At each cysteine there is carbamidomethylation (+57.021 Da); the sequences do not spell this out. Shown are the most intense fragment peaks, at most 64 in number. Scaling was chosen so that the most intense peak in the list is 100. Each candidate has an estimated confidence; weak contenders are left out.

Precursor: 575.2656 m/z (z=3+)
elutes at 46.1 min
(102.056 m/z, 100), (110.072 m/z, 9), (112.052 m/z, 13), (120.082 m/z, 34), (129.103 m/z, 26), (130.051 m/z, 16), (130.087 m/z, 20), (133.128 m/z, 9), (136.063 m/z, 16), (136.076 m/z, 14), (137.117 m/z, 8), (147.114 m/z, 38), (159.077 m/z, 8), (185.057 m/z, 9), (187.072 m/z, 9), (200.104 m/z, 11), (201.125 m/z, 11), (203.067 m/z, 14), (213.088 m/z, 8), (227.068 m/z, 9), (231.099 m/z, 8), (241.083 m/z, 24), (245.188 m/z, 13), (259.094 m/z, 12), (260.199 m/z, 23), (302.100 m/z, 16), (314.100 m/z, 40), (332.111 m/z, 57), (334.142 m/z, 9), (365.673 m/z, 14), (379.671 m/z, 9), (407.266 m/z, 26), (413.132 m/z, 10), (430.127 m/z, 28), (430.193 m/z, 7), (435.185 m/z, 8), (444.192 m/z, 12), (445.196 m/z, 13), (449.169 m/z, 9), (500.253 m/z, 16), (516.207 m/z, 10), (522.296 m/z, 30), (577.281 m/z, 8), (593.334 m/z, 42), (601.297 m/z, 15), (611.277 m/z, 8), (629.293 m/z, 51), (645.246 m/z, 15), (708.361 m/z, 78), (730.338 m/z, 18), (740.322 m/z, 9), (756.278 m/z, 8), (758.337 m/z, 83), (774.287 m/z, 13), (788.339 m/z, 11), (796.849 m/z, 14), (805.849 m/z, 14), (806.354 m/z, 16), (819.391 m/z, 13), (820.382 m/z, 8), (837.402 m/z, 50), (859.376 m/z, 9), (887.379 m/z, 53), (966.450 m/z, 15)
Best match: LDRDEEEEDADFLK - near certain, 99%
Formula: C72H110N18O31
Monoisotopic mass: 1722.7584 Da
Precursor error: +9.6 ppm
Backbone bonds with an ion: 11 of 13
Residues the ladder does not order: D2-D4
Peak identities: {"147.11": "y1", "260.20": "y2", "407.27": "y3", "522.30": "y4", "593.33": "y5", "708.36": "y6", "837.40": "y7", "966.45": "y8", "805.85": "y13^2", "500.25": "b4", "629.29": "b5", "758.34": "b6", "379.67": "b6^2", "887.38": "b7", "444.19": "b7^2", "129.10": "y1-H2O", "130.09": "y1-NH3", "819.39": "y7-H2O", "820.38": "y7-NH3", "796.85": "y13-H2O^2", "611.28": "b5-H2O", "740.32": "b6-H2O", "435.19": "b7-H2O^2", "201.13": "a2", "601.30": "a5", "730.34": "a6", "159.08": "int(DA-CO)", "187.07": "int(DA)", "231.10": "int(EE-CO)", "241.08": "int(EE-H2O)", "259.09": "int(EE)", "302.10": "int(DAD)", "334.14": "int(ADF)", "449.17": "int(DADF)", "516.21": "int(DRDE)", "102.06": "imm E", "120.08": "imm F", "806.35": "y13^2 iso1"}

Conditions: Species of origin: Homo sapiens. Fragmentation | HCD.